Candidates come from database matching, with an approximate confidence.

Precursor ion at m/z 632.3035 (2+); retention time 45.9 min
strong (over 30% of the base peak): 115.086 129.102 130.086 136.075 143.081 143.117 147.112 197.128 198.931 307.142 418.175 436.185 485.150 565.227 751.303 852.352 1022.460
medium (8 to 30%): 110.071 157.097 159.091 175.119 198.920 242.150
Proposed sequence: AAVGLTWEEC[Carbamidomethyl]K, probability 0.99
Elemental formula: C55H86N14O18S | Theoretical neutral mass: 1262.5965 Da | Mass error: -3.2 ppm | Intensity explained: 77% | Cleavages seen: 8 of 10 | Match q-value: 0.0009 | Organism: Bos taurus | Specificity: one end was not made by the enzyme | Residues whose order the peaks leave open: G4-L5
Interpreted peaks:
m/z 1022.46: y8
m/z 307.14: y2
m/z 852.35: y6
m/z 143.08: b2
m/z 751.30: y5
m/z 115.09: a2
m/z 418.18: y3-H2O
m/z 565.23: y4
m/z 147.11: y1
m/z 436.19: y3
m/z 129.10: y1-H2O
m/z 130.09: y1-NH3
m/z 242.15: b3
m/z 157.10: VG internal
m/z 159.09: imm. W

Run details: Species of origin: Bos taurus. Proteolytic enzyme: trypsin. Tandem mass spectra were obtained on Q Exactive.